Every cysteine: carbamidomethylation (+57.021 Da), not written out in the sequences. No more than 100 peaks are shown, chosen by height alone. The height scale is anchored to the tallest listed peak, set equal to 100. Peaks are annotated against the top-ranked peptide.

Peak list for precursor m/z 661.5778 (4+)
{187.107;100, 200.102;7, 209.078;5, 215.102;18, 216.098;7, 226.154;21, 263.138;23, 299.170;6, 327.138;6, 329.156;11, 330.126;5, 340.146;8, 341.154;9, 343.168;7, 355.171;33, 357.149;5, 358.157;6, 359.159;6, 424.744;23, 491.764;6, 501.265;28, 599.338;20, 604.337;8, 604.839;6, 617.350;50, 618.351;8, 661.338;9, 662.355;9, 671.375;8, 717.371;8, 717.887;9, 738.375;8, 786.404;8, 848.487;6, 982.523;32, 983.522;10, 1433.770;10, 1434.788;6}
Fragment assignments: 187.107 (a2), 982.523 (y10), 501.265 (y5), 226.154 (internal PK), 215.102 (b2), 983.522 (y10+i), 1433.770 (y14), 717.371 (y14^2), 671.375 (y7), 786.404 (y8), 604.337 (y12^2), 738.375 (y21^3), 216.098 (internal TN), 604.839 (y12^2+i), 491.764 (y10^2), 299.170 (y6-NH3^2), 330.126 (b3)
Matches:
* DVDTNTANEIHPEPKPVDGLPEGAK (0.90)
Mass error: -0.1 ppm
Bond coverage: 9 of 24
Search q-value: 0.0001
Source protein: RCC1-like domain-containing protein (CHLRE_12g498450v5, A8JGJ7)
Precursor neutral mass: 2642.282 Da

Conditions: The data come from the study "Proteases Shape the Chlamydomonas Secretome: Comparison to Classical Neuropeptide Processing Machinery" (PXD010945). Sample organism: Chlamydomonas reinhardtii. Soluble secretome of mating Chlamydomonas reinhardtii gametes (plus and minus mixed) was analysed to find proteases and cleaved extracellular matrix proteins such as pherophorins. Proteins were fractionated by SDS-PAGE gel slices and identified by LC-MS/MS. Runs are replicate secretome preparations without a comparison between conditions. Recorded for this sample: material: soluble secretome of mating gametes; extract: SDS-PAGE gel slice, tryptic digest. The proteins had been digested by trypsin. Mass spectrometer: Orbitrap Fusion.